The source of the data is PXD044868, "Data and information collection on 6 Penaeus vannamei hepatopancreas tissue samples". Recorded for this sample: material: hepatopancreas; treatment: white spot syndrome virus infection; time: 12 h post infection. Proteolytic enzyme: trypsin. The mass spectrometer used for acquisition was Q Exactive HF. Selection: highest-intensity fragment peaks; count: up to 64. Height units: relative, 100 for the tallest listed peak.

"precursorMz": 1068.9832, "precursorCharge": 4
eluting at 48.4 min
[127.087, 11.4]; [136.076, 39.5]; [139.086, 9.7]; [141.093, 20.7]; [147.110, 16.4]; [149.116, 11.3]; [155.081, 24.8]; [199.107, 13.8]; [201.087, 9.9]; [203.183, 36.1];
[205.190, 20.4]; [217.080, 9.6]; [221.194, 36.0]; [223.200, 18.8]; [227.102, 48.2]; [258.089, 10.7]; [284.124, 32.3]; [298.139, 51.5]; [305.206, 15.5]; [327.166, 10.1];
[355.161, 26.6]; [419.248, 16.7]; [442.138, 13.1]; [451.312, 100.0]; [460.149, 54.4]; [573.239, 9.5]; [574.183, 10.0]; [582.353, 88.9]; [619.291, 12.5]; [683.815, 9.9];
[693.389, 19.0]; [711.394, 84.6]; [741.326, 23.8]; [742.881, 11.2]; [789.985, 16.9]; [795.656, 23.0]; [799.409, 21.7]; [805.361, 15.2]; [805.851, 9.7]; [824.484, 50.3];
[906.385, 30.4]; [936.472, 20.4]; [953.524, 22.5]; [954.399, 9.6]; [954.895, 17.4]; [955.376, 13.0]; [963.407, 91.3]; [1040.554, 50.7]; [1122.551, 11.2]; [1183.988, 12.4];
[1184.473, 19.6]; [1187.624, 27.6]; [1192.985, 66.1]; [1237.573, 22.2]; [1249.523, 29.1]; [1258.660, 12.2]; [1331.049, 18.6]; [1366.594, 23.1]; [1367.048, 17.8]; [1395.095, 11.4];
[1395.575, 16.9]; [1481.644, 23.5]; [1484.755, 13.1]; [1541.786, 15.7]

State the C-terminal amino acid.
K, that is, lysine.

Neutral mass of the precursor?
It is 4271.904 Da, since (m/z − 1.00728) × 4 gives that value.

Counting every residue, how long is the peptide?
Peptide length = 32 residues.

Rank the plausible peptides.
(itraq8)-NWGHHWN(deam)EN(deam)GASDNPC(cam)SDIYAGPEAFSEIEMK(itraq8)
Match confidence: confident
Not ruled out: none in contention

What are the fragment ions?
m/z 127.087: GP-CO internal
m/z 136.076: Y immonium
m/z 155.081: GP internal
m/z 199.107: PE-CO internal
m/z 201.087: EA internal
m/z 217.080: SE internal
m/z 227.102: PE internal
m/z 258.089: PC(cam) internal
m/z 284.124: GPE internal
m/z 298.139: PEA internal
m/z 355.161: AGPE internal
m/z 419.248: b1
m/z 451.312: y1
m/z 460.149: PC(cam)SD internal
m/z 582.353: y2
m/z 619.291: b7(2+)
m/z 683.815: b8(2+)
m/z 693.389: y3-H2O
m/z 711.394: y3
m/z 741.326: b9(2+)
m/z 742.881: y10(2+)
m/z 795.656: b18(3+)
m/z 799.409: b4
m/z 805.361: b11(2+)
m/z 824.484: y4
m/z 906.385: b13(2+)
m/z 936.472: b5
m/z 953.524: y5
m/z 954.399: b14-H2O(2+)
m/z 954.895: b14-NH3(2+)
m/z 963.407: b14(2+)
m/z 1040.554: y6
m/z 1122.551: b6
m/z 1183.988: b18-H2O(2+)
m/z 1184.473: b18-NH3(2+)
m/z 1187.624: y7
m/z 1192.985: b18(2+)
m/z 1237.573: b7
m/z 1249.523: b19(2+)
m/z 1258.660: y8
m/z 1331.049: b20(2+)
m/z 1395.095: b22(2+)
m/z 1481.644: b9
m/z 1484.755: y10
m/z 1541.786: y11

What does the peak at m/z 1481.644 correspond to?
m/z: 1481.644 | Ion: b9 | Description: the first 9 residues (NWGHHWNEN), charge 1+

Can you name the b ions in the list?
b1, b4, b5, b6, b7, b8, b9, b11, b13, b14, b18, b19, b20 and b22.

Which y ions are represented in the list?
y1, y2, y3, y4, y5, y6, y7, y8, y10 and y11.

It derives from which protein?
Carboxypeptidase B (Q20AS8), residues 131 to 162; the same sequence is also encoded elsewhere (other genes: 1).